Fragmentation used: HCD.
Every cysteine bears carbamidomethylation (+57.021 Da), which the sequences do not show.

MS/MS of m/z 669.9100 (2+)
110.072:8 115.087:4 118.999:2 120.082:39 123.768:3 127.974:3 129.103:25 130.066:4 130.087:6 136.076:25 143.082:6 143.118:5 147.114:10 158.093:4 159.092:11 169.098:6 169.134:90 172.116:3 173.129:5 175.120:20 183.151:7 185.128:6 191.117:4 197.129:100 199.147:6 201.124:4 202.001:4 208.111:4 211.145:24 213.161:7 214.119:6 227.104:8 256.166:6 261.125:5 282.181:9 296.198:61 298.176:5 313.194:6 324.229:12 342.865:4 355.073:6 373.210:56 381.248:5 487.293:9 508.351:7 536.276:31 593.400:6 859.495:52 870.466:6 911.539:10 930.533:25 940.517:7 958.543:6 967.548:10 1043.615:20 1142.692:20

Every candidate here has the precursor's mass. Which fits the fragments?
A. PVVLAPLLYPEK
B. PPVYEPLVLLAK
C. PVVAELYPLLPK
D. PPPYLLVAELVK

(A)
b and y ions matched to peaks: 9 for A, 1 for B, 5 for C and 1 for D.

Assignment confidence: confident
Identified fragments: 147.114 [y1], 373.210 [y3], 536.276 [y4], 859.495 [y7], 930.533 [y8], 1043.615 [y9], 1142.692 [y10], 197.129 [b2], 296.198 [b3], 129.103 [y1-H2O], 130.087 [y1-NH3], 169.134 [a2], 169.098 [internal AP], 183.151 [internal PL-CO], 185.128 [internal LA], 199.147 [internal VV], 211.145 [internal PL], 213.161 [internal VL], 227.104 [internal PE], 261.125 [internal YP], 282.181 [internal LAP], 324.229 [internal PLL], 487.293 [internal PLLY], 136.076 [Y immonium]